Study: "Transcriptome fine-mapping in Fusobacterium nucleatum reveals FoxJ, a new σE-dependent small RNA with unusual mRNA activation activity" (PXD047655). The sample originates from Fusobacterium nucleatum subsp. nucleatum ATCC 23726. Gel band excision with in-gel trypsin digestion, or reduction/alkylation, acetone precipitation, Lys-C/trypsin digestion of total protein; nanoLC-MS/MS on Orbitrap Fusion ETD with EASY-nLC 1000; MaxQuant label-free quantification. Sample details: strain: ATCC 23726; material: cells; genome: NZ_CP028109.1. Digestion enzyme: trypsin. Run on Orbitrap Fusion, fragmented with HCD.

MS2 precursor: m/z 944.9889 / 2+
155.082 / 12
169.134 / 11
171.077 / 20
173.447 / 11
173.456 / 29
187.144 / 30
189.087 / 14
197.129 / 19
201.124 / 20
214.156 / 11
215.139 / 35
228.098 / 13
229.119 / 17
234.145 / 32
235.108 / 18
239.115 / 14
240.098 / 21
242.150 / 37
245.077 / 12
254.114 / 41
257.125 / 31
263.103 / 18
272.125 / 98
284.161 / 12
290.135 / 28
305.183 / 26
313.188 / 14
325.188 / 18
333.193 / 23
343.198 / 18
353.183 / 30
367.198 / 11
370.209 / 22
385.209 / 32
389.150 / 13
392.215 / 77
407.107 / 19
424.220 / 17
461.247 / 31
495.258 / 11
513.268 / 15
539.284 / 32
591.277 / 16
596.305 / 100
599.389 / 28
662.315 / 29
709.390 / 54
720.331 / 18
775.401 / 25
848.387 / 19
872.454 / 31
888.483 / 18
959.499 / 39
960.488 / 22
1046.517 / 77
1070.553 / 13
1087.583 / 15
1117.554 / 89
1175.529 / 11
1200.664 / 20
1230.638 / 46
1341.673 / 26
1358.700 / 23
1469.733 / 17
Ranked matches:
  TSTLQQLASSYLGFSASK (0.99)
Elemental formula: C83H133N21O29
Calculated monoisotopic mass: 1887.9578 Da
Precursor mass error: +2.9 ppm
Explained intensity: 62%
Backbone bonds with an ion: 13 of 17
From protein: DNA topoisomerase 1 (topA, D5RCN1)
Location: 261-278
Taxon: Fusobacterium nucleatum
Assignments: 234.145 is y2; 305.183 is y3; 392.215 is y4; 539.284 is y5; 596.305 is y6; 709.390 is y7; 872.454 is y8; 1046.517 is y10; 1117.554 is y11; 1230.638 is y12; 1358.700 is y13; 189.087 is b2; 290.135 is b3; 1341.673 is y13-NH3; 1469.733 is y14-NH3; 171.077 is b2-H2O; 272.125 is b3-H2O; 385.209 is b4-H2O; 513.268 is b5-H2O; 187.144 is int(TL-CO); 197.129 is int(TL-H2O); 214.156 is int(LQ-CO); 215.139 is int(TL); 235.108 is int(FS); 242.150 is int(LQ); 257.125 is int(QQ); 313.188 is int(QLA); 325.188 is int(TLQ-H2O); 343.198 is int(TLQ); 370.209 is int(LQQ)